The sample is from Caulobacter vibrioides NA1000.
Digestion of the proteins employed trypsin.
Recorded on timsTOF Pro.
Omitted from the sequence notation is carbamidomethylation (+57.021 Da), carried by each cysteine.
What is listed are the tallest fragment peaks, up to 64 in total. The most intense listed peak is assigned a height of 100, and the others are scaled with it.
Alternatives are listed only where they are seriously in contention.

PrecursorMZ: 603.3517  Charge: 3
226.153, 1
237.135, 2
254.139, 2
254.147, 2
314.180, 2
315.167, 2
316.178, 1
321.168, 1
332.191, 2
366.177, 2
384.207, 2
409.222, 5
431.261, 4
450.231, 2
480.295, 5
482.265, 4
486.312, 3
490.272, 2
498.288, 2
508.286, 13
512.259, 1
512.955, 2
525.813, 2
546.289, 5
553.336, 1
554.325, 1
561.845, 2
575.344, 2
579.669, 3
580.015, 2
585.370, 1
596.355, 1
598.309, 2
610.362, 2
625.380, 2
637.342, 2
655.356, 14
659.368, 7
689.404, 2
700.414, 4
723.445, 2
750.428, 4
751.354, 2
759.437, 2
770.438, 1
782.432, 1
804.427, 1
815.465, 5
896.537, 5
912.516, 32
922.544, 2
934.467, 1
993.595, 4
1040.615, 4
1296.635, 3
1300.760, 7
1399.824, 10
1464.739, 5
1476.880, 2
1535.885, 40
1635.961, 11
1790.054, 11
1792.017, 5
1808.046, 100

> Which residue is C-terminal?
Lysine, i.e. K.

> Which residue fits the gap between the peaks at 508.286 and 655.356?
The spacing comes out at 147.070. That corresponds to phenylalanine (F), residue mass 147.068.

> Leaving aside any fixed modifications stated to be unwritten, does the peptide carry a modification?
No, nothing to report.

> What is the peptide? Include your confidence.
ATVHVFLKPGVLDVQGK
Reliability: confident

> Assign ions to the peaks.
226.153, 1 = KP internal
237.135, 2 = VH internal
254.139, 2 = n/a
254.147, 2 = b3-H2O+
314.180, 2 = n/a
315.167, 2 = y3-NH3+
316.178, 1 = n/a
321.168, 1 = n/a
332.191, 2 = y3+
366.177, 2 = n/a
384.207, 2 = n/a
409.222, 5 = b4+
431.261, 4 = y4+
450.231, 2 = n/a
480.295, 5 = a5+
482.265, 4 = PGVLD internal
486.312, 3 = n/a
490.272, 2 = b5-H2O+
498.288, 2 = n/a
508.286, 13 = b5+
512.259, 1 = n/a
512.955, 2 = n/a
525.813, 2 = b10++
546.289, 5 = y5+
553.336, 1 = n/a
554.325, 1 = n/a
561.845, 2 = n/a
575.344, 2 = b11++
579.669, 3 = n/a
580.015, 2 = n/a
585.370, 1 = n/a
596.355, 1 = n/a
598.309, 2 = n/a
610.362, 2 = n/a
625.380, 2 = n/a
637.342, 2 = b6-H2O+
655.356, 14 = b6+
659.368, 7 = y6+
689.404, 2 = b13++
700.414, 4 = y13++
723.445, 2 = n/a
750.428, 4 = b7-H2O+
751.354, 2 = n/a
759.437, 2 = n/a
770.438, 1 = n/a
782.432, 1 = n/a
804.427, 1 = n/a
815.465, 5 = y8+
896.537, 5 = b8+
912.516, 32 = y9+
922.544, 2 = n/a
934.467, 1 = n/a
993.595, 4 = b9+
1040.615, 4 = y10+
1296.635, 3 = n/a
1300.760, 7 = y12+
1399.824, 10 = y13+
1464.739, 5 = n/a
1476.880, 2 = b14+
1535.885, 40 = n/a
1635.961, 11 = y15+
1790.054, 11 = n/a
1792.017, 5 = n/a
1808.046, 100 = p+

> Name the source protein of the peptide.
Phosphoribosylformylglycinamidine synthase subunit PurS (purS, A0A0H3CCH0), residues 3 to 19.

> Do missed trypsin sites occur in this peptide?
Missed sites: 0.